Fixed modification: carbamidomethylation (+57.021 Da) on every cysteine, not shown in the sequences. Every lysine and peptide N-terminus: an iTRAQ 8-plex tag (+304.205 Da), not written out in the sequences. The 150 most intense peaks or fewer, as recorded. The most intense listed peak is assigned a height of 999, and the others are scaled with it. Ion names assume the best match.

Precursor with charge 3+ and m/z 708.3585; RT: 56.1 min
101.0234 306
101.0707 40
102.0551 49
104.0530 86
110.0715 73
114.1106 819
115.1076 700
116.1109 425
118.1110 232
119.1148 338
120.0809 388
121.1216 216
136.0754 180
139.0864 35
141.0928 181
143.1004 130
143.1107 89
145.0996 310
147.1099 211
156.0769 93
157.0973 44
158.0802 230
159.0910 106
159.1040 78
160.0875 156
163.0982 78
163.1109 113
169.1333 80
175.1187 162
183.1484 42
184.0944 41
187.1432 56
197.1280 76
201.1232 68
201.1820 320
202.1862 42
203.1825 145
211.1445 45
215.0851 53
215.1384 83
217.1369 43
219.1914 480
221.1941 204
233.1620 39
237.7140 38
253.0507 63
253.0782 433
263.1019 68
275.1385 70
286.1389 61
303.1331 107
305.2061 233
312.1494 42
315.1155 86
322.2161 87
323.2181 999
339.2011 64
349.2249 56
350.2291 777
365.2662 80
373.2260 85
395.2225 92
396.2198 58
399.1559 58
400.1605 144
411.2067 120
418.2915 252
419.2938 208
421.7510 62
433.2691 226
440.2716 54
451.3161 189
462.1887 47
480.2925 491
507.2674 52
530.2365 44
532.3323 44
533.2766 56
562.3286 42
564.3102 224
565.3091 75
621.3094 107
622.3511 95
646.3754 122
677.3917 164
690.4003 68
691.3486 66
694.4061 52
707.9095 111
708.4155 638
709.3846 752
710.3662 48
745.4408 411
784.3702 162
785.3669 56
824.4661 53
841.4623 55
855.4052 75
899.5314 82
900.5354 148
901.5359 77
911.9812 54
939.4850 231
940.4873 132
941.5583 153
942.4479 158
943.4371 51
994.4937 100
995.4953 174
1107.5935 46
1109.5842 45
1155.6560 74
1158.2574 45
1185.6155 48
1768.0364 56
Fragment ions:
- 175.1187: y1 +R
- 507.2674: y4 +AFN
- 621.3094: y5 +N
- 784.3702: y6 +Y
- 855.4052: y7 +A
- 942.4479: y8 +S
- 433.2691: b1 +Q
- 564.3102: b2 +M
- 677.3917: b3 +I
- 824.4661: b4 +F
- 939.4850: b5 +D
- 101.0707: imm. Q
- 102.0551: imm. E
- 104.0530: imm. M
- 136.0754: imm. Y
- 114.1106: reporter ion
- 115.1076: reporter ion
- 116.1109: reporter ion
- 118.1110: reporter ion
- 119.1148: reporter ion
- 121.1216: reporter ion
- 565.3091: b2 isotope
- 785.3669: y6 isotope
- 940.4873: b5 isotope
Sequence: QMIFDLESAYNAFNR
Confidence: 90%
Chemical formula: C88[13C]7H143N24[15N]O28S
Monoisotopic mass: 2122.0460 Da
Error: +3.6 ppm
Matched intensity: 27%
Bond coverage: 11 of 14
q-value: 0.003
From protein: Vacuolar protein sorting-associated protein 28 homolog (C7M84_002561, A0A423TQJ8)
Residues: 201-215
Organism: Penaeus vannamei
Observed mass: 2122.054 Da

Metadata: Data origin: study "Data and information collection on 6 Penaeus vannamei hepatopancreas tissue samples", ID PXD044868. The sample comes from Penaeus vannamei. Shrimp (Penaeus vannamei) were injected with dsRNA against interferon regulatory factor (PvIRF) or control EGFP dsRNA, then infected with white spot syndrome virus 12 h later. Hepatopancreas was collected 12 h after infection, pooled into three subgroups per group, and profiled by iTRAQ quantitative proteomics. Experimental condition: material: hepatopancreas; treatment: white spot syndrome virus infection; time: 12 h post infection. Proteins were proteolysed with trypsin. Tandem mass spectra were obtained on Q Exactive HF.